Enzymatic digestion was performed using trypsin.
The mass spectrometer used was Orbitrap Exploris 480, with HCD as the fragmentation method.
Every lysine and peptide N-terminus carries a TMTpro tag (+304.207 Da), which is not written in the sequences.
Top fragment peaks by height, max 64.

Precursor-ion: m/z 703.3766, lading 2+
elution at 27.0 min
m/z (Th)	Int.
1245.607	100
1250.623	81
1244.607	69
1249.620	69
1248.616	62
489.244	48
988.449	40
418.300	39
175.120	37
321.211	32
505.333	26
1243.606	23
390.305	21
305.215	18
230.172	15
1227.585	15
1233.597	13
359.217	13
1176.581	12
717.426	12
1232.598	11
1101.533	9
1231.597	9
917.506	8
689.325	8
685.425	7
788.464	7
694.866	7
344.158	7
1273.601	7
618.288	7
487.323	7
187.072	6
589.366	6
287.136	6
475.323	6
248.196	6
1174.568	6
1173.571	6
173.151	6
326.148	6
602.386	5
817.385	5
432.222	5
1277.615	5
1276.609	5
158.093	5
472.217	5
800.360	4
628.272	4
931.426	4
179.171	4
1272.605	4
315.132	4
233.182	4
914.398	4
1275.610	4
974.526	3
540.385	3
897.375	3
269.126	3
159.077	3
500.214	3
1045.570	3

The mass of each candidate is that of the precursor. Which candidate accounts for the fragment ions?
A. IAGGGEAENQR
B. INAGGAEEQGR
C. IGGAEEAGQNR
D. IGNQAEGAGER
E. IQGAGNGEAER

Option D: IGNQAEGAGER. The b and y ion matches total 3 for A, 9 for B, 5 for C, 16 for D and 3 for E.

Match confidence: 99%
What each peak is: 489.244 y5 | 988.449 y10 | 418.300 b1 | 175.120 y1 | 390.305 a1 | 305.215 tag ion | 717.426 b4 | 917.506 b6 | 689.325 y7 | 788.464 b5 | 694.866 parent-NH3++ | 344.158 y3-NH3 | 618.288 y6 | 589.366 b3 | 287.136 y2-NH3 | 475.323 b2 | 817.385 y8 | 432.222 y4 | 158.093 y1-NH3 | 472.217 y5-NH3 | 800.360 y8-NH3 | 931.426 y9 | 315.132 int(EGAG) | 914.398 y9-NH3 | 974.526 b7 | 1045.570 b8